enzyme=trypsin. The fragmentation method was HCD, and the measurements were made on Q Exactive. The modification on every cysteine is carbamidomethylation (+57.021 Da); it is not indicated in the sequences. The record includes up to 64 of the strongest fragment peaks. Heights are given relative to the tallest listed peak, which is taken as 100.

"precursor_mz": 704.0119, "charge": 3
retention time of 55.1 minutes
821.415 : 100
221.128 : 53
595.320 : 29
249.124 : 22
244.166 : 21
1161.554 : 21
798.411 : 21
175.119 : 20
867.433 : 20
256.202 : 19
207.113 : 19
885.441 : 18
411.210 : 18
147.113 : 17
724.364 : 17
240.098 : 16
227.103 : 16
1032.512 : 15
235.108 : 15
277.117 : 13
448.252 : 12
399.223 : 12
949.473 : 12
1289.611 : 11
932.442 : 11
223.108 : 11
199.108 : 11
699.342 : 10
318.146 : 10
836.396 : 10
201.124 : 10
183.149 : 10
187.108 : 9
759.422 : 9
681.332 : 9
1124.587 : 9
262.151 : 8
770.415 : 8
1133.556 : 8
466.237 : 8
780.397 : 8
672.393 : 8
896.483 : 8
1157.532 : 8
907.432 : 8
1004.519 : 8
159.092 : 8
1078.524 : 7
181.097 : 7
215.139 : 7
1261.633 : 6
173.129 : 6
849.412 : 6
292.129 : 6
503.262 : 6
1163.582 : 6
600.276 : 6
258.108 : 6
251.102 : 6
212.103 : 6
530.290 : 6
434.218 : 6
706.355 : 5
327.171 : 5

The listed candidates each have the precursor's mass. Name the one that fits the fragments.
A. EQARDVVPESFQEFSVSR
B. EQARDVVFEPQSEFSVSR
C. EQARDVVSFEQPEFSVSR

The answer is C. b and y ion matches: 10 for A, 10 for B and 17 for C.

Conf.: 99%
Peaks accounted for: 821.42: y_7, 595.32: y_5, 249.12: int(FE-CO), 1161.55: b_10, 798.41: b_7, 175.12: y_1, 867.43: b_8-H2O, 207.11: int(SF-CO), 885.44: b_8, 411.21: y_7^2, 724.36: y_6, 240.10: b_2-H2O, 227.10: int(PE), 1032.51: b_9, 235.11: int(SF), 277.12: int(FE), 448.25: y_4, 949.47: y_8, 1289.61: b_11, 932.44: y_8-NH3, 199.11: int(PE-CO), 699.34: b_6, 187.11: int(VS), 681.33: b_6-H2O, 262.15: y_2, 770.42: a_7, 1133.56: a_10, 466.24: y_8-H2O^2, 780.40: b_7-H2O, 1004.52: a_9, 1078.52: y_9, 292.13: b_5-NH3^2, 600.28: b_5, 258.11: b_2, 434.22: b_8-H2O^2